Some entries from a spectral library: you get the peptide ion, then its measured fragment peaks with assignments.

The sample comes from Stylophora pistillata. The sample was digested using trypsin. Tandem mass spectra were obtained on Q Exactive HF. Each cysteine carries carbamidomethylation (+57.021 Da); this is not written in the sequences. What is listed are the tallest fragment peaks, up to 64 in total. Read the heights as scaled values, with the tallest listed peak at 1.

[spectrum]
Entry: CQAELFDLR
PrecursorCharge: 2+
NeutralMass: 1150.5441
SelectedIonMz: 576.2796
mz, Relative, ion
101.0711, 0.07, imm. Q
102.0551, 0.07, imm. E
103.3376, 0.07, 
110.0713, 0.09, 
112.0755, 0.12, 
112.0868, 0.14, imm. R-NH3
120.0806, 0.69, imm. F
129.0657, 0.09, 
129.1019, 0.31, 
133.0427, 0.30, a1
136.0753, 0.21, 
143.1173, 0.10, 
147.1126, 0.11, 
157.1329, 0.08, 
158.0919, 0.12, y1-NH3
161.0375, 0.08, 
169.1329, 0.07, 
171.1125, 0.07, 
173.1277, 0.10, 
175.1184, 0.87, y1
178.0639, 0.58, 
181.0604, 0.09, 
183.1120, 0.07, 
183.1487, 0.09, 
185.1641, 0.14, 
187.1434, 0.13, 
197.1278, 0.09, 
198.0869, 0.08, 
199.1801, 0.14, 
201.1225, 0.17, int DL-CO
207.1126, 0.09, 
215.1379, 0.11, 
228.1700, 0.14, 
229.1179, 0.07, int DL
233.1636, 0.13, int LF-CO
244.1644, 0.10, 
249.1585, 0.08, 
261.1584, 0.09, int LF
271.1751, 0.10, y2-NH3
272.0690, 0.19, b2-NH3
288.2019, 1.00, y2
289.0951, 0.39, b2
343.1058, 0.08, b3-NH3
355.0684, 0.11, 
360.1319, 0.21, b3
387.2700, 0.53, 
403.2288, 0.07, y3
479.2646, 0.21, 
487.2514, 0.09, y8-H2O^2+
550.2954, 0.25, y4
603.3582, 0.09, 
654.3524, 0.07, 
663.3809, 0.31, y5
673.3243, 0.07, 
731.4049, 0.08, 
792.4229, 0.31, y6
821.4348, 0.07, 
838.4385, 0.08, 
863.4586, 0.75, y7
901.5127, 0.08, 
927.5195, 0.09, 
974.4891, 0.13, y8-NH3
991.5168, 0.10, y8
1037.3417, 0.08, 
Assignment confidence: almost certain, 99%